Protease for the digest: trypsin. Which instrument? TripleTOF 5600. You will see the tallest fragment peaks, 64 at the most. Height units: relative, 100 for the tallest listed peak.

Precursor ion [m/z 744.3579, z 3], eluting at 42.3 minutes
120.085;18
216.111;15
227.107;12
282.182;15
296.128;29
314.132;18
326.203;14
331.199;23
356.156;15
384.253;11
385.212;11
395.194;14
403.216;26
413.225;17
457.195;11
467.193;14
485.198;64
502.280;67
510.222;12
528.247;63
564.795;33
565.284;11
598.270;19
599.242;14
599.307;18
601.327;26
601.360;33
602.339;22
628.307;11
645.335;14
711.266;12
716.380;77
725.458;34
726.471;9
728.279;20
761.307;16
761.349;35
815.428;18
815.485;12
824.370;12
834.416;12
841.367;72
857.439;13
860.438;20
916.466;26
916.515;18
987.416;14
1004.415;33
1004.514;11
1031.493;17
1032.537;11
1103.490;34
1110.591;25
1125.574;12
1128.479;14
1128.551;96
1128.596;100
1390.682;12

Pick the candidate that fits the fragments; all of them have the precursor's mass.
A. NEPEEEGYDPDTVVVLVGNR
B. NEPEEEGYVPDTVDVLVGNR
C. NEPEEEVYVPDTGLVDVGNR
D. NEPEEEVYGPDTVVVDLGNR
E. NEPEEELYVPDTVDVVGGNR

NEPEEELYVPDTVDVVGGNR, option E.

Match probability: 99%
Annotated peaks:
y11 1128.551
y7 716.380
b7 841.367
y5 502.280
b9 1103.490
y11^2 564.795
b8 1004.415
int PDT-H2O 296.128
y4 403.216
y6 601.327
y9 916.466
y11-H2O 1110.591
b6 728.279
int PEEEL 598.270
int PDT 314.132
y8 815.428
y10 1031.493
b5 599.242
b8-NH3 987.416
b6-NH3 711.266
int EP 227.107
y13 1390.682